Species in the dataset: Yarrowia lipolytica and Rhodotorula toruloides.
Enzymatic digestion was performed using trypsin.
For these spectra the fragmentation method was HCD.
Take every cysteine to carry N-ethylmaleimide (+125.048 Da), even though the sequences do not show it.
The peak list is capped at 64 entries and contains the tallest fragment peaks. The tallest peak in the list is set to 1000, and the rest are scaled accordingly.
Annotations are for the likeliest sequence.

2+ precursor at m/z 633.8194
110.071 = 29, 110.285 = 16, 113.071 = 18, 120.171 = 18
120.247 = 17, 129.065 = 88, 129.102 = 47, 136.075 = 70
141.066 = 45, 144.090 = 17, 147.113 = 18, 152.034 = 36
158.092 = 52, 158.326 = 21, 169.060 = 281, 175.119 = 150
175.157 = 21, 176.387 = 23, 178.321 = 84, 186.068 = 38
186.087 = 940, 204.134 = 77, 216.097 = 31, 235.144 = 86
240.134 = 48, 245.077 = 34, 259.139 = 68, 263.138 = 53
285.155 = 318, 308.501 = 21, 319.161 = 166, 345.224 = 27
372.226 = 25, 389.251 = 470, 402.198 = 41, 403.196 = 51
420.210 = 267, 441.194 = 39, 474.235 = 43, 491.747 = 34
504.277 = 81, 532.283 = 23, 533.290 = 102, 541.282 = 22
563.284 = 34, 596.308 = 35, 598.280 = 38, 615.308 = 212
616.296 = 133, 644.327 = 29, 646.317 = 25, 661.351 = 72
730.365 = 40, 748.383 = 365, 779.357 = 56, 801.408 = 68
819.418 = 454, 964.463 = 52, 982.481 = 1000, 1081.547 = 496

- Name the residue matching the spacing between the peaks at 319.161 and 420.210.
  The spacing comes out at 101.049. That corresponds to threonine (T), residue mass 101.048.

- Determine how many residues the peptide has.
  Residue count: 12.

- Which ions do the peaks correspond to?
  147.113: y1, 204.134: y2, 319.161: y3, 420.210: y4, 533.290: y5, 661.351: y6, 748.383: y7, 819.418: y8, 982.481: y9, 491.747: y9^2+, 1081.547: y10, 541.282: y10^2+, 186.087: b2, 285.155: b3, 129.102: y1-H2O, 402.198: y4-H2O, 644.327: y6-NH3, 730.365: y7-H2O, 801.408: y8-H2O, 964.463: y9-H2O, 596.308: y11-H2O^2+, 169.060: b2-NH3, 158.092: a2, 216.097: SQ internal, 235.144: VY-CO internal, 263.138: VY internal, 136.075: imm. Y

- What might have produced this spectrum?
  GQVYASQITDGK
Estimated confidence: 0.99

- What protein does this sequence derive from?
  RHTO0S02e04720g1_1 (RHTO0S_02e04720g, A0A061AGC9, Rhodotorula toruloides), residues 121 to 132 (not unique: other genes encoding it, 1).

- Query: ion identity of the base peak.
  The m/z 982.481 peak is y9, meaning the last 9 residues (YASQITDGK), charge 1+.

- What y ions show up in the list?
  y1, y2, y3, y4, y5, y6, y7, y8, y9 and y10.